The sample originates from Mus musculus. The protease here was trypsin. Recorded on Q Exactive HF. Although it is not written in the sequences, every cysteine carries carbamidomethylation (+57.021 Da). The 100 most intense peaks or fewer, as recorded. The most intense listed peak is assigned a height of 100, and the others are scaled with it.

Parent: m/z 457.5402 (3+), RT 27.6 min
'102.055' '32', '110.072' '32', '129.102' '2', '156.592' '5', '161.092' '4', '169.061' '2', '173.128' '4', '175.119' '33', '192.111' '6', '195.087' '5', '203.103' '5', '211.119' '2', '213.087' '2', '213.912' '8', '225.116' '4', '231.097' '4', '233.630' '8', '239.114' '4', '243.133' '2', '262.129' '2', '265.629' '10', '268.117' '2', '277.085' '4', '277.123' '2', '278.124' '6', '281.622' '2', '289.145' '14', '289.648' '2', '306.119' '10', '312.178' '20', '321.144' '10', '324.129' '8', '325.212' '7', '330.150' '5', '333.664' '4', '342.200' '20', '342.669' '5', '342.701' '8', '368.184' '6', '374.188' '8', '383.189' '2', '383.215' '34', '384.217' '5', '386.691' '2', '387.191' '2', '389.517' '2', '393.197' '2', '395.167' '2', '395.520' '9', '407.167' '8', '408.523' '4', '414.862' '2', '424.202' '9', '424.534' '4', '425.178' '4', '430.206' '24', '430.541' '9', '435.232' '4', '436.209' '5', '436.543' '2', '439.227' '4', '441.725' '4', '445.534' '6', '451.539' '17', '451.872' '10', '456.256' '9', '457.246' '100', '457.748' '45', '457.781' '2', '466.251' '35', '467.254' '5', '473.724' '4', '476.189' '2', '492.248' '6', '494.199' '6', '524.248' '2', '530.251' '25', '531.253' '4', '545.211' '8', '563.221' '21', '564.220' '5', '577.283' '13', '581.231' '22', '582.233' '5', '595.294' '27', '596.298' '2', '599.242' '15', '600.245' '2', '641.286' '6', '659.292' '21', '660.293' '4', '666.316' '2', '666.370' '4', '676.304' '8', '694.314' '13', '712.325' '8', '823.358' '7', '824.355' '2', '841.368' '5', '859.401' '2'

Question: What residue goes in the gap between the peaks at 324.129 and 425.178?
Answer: Spacing 101.049 -> threonine (T), residue mass 101.048.

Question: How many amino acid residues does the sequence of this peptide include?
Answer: 12 residues.

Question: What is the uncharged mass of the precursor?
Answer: Take the m/z, subtract 1.00728, multiply what remains by 3, and you get 1369.599 Da.

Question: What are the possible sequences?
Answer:
1. EGHTSSLEM[Oxidation]AHR, 99%

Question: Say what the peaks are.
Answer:
| m/z | ion |
|---|---|
| 102.055 | a(1) |
| 110.072 | H immonium |
| 156.592 | y(2) 2+ |
| 169.061 | b(2)-H2O |
| 175.119 | y(1) |
| 192.111 | y(3) 2+ |
| 195.087 | int. GH |
| 211.119 | int. HT-CO |
| 233.630 | y(4)-CH4SO 2+ |
| 239.114 | int. HT |
| 243.133 | int. LE |
| 265.629 | y(4) 2+ |
| 277.085 | int. EM[Oxidation] |
| 306.119 | b(3)-H2O |
| 312.178 | y(2) |
| 321.144 | y(5)-H2O 2+ |
| 324.129 | b(3) |
| 330.150 | y(5) 2+ |
| 383.215 | y(3) |
| 384.217 | y(3) isotope |
| 386.691 | y(6) 2+ |
| 387.191 | y(6) 2+ isotope |
| 395.520 | y(10) 3+ |
| 407.167 | b(4)-H2O |
| 425.178 | b(4) |
| 430.206 | y(7) 2+ |
| 436.209 | precursor-CH4SO 3+ |
| 436.543 | precursor-CH4SO 3+ isotope |
| 441.725 | y(8)-CH4SO 2+ |
| 451.539 | precursor-H2O 3+ |
| 451.872 | precursor-H2O 3+ isotope |
| 466.251 | y(4)-CH4SO |
| 467.254 | y(4)-CH4SO isotope |
| 473.724 | y(8) 2+ |
| 492.248 | y(9)-CH4SO 2+ |
| 494.199 | b(5)-H2O |
| 524.248 | y(9) 2+ |
| 530.251 | y(4) |
| 531.253 | y(4) isotope |
| 581.231 | b(6)-H2O |
| 582.233 | b(6)-H2O isotope |
| 595.294 | y(5)-CH4SO |
| 596.298 | y(5)-CH4SO isotope |
| 599.242 | b(6) |
| 600.245 | b(6) isotope |
| 641.286 | y(5)-H2O |
| 659.292 | y(5) |
| 660.293 | y(5) isotope |
| 694.314 | b(7)-H2O |
| 712.325 | b(7) |
| 823.358 | b(8)-H2O |
| 824.355 | b(8)-H2O isotope |
| 841.368 | b(8) |
| 859.401 | y(7) |